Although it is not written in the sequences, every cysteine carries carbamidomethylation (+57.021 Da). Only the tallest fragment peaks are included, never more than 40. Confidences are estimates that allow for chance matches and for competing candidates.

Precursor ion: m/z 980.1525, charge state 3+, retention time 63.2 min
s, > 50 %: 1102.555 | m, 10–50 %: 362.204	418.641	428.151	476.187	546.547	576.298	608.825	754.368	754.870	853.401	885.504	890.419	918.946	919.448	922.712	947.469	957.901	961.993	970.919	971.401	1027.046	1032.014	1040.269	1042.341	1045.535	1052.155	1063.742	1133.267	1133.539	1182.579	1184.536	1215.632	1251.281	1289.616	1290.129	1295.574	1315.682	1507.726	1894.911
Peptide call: IQEELNYFEEIVSEIGCPVIDVSQK (confidence 0.90)
Mods: only the fixed ones
Molecular formula: C130H204N30O45S
Matched intensity: 36%
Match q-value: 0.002
Protein match: Putative pyruvate, phosphate dikinase regulatory protein (SAV1563, P67199)
Position in protein: 229-253
Order not shown by the fragments: I1-Y7, F8-E10, I11-V12, S13-E14, P18-I20, D21-V22, S23-K25
Peak labels:
m/z 362.204: y3
m/z 576.298: y5
m/z 885.504: y8
m/z 890.419: b7
m/z 1045.535: y9
m/z 1102.555: y10
m/z 1215.632: y11
m/z 1295.574: b10
m/z 1507.726: b12

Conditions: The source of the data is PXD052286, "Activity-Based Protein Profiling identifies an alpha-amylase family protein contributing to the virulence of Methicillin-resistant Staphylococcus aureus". In terms of species, the sample is from Staphylococcus aureus. The sample: strain: USA300 JE2; material: cells; medium: tryptic soy agar with 100 mM MgCl2; time: 24 h growth; extract: streptavidin enrichment of probe-labelled proteins. Protein cleavage by trypsin. Peptides were fragmented with CID and the spectra were recorded on LTQ Orbitrap.